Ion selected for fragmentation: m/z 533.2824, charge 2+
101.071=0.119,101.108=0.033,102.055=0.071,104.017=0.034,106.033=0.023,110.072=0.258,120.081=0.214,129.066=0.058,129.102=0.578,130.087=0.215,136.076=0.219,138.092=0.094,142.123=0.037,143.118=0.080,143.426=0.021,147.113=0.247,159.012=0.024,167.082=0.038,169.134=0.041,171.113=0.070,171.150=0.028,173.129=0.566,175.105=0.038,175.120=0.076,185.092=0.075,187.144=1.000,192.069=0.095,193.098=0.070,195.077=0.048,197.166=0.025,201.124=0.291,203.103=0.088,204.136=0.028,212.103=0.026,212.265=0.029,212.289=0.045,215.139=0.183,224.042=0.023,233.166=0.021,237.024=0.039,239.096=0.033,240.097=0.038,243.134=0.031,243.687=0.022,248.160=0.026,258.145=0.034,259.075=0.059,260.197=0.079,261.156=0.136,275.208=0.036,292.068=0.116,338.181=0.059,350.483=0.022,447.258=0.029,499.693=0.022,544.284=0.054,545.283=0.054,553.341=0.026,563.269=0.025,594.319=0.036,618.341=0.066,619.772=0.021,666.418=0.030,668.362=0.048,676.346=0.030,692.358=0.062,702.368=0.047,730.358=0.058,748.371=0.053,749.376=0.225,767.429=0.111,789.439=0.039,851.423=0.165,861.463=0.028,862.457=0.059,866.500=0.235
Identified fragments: 147.113 -> y1 +K | 261.156 -> y2 +N | 447.258 -> y4 +SV | 594.319 -> y5 +F | 851.423 -> y7 +EQ | 215.139 -> b2 +TI | 129.102 -> y1-H2O | 130.087 -> y1-NH3 | 187.144 -> a2 | 101.071 -> Imm-Q | 101.108 -> Imm-K | 102.055 -> Imm-E | 120.081 -> Imm-F
Putative peptide: TIEQFSVNK (almost certain, 99%)
PTMs: none | Elemental formula: C47H76N12O16 | Theoretical neutral mass: 1064.5502 Da | Precursor error: +0.0 ppm | Share of listed intensity explained: 40% | Bond coverage: 5 of 8 | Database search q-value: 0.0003 | Protein: Putative ribosomal RNA large subunit methyltransferase YwbD (ywbD, P39587)

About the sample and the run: Species: Bacillus subtilis subsp. subtilis str. 168. Recorded for this sample: strain: 168. The peptides result from digestion with trypsin. Instrument of acquisition: Q Exactive.